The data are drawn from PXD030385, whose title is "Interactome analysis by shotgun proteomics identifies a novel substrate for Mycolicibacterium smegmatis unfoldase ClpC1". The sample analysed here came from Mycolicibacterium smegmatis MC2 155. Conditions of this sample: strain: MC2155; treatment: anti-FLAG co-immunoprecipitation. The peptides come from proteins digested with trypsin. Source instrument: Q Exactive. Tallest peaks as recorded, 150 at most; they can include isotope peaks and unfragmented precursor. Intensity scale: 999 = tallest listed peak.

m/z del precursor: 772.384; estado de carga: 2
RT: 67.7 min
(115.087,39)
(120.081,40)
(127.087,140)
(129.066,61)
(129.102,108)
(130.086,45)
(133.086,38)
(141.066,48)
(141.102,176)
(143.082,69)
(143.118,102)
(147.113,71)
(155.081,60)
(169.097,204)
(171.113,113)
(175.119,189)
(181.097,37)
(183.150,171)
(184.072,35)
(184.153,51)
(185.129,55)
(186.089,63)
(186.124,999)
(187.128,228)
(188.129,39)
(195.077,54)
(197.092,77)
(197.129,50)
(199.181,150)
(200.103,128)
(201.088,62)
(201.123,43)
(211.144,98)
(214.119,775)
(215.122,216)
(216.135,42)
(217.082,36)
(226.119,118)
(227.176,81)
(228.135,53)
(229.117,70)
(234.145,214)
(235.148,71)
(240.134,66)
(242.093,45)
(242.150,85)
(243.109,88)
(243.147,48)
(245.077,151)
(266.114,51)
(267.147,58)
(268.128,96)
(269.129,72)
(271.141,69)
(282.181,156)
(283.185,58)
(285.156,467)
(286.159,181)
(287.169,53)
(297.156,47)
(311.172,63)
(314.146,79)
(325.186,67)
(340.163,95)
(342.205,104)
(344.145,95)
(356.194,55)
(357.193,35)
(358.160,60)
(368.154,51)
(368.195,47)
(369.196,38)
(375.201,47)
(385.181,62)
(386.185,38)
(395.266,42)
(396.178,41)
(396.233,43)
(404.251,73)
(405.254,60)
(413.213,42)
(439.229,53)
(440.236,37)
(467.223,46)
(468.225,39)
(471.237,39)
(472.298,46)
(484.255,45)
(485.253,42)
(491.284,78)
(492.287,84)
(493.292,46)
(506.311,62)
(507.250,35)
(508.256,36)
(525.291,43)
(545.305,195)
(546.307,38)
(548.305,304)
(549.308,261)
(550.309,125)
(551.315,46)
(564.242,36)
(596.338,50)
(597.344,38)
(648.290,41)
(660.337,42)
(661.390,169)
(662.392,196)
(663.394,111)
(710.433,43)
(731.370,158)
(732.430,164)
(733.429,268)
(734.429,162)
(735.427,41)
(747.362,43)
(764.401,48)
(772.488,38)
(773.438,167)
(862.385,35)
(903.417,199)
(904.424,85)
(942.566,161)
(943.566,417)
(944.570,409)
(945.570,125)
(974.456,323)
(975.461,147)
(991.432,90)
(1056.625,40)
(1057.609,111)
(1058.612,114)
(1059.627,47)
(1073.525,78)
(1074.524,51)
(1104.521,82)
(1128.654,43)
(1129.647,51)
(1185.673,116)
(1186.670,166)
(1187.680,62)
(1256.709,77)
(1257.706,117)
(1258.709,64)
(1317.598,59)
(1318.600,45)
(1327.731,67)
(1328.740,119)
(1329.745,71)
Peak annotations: 175.119 y1, 375.201 y3, 545.305 y5, 660.337 y6, 731.370 y7, 903.417 y9, 974.456 y10, 1073.525 y11, 1317.598 y13, 227.176 b2, 342.205 b3, 357.193 y3-H2O, 199.181 a2, 546.307 y5 13C, 904.424 y9 13C, 975.461 y10 13C, 1074.524 y11 13C, 1318.600 y13 13C
Match: LLDEVAGDADAVAER
Est. probability: 90%
Formula: C64H106N18O26 | Monoisotopic mass: 1542.7526 Da | Matched intensity: 13% | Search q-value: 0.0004 | From protein: Fatty acid synthase (MSMEI_4637, I7GCU8) | Protein positions: 708-722